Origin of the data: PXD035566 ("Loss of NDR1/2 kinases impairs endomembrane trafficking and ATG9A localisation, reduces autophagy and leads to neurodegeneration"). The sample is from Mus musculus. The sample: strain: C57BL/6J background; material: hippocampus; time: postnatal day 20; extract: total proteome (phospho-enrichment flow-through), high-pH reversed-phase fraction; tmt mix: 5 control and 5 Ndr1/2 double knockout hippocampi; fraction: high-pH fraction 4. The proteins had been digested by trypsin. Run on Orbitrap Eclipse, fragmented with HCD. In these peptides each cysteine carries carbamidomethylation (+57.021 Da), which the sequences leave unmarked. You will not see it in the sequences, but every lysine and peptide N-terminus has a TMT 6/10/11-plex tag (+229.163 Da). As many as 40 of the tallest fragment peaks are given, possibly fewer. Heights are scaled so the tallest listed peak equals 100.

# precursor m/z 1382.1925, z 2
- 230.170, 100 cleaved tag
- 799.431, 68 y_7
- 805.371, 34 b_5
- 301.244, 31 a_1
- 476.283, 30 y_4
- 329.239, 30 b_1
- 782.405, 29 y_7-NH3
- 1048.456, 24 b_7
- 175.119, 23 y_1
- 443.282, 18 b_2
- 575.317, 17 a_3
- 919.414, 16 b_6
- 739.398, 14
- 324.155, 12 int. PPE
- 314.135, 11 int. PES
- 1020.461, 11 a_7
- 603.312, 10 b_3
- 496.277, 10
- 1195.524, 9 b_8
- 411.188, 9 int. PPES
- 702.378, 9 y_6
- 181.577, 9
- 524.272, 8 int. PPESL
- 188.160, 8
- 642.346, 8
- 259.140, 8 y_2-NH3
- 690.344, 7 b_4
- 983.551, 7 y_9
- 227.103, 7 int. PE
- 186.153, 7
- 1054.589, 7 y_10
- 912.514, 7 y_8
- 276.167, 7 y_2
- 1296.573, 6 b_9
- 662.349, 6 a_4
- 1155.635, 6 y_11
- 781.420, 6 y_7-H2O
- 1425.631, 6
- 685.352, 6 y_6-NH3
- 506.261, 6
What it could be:
1) VNCSDNEFTQALTAAIPPESLTR | high
PTMs: only the fixed ones | Formula: C115[13C]4H192N31[15N]O41S | Monoisotopic mass: 2762.3748 Da | Matched intensity: 90% | Bond coverage: 18 of 22 | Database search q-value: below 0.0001 | Protein: MICOS complex subunit Mic60 (Immt, Q8CAQ8) | Residues: 600-622 | Taxon: Mus musculus | Precursor neutral mass: 2762.370 Da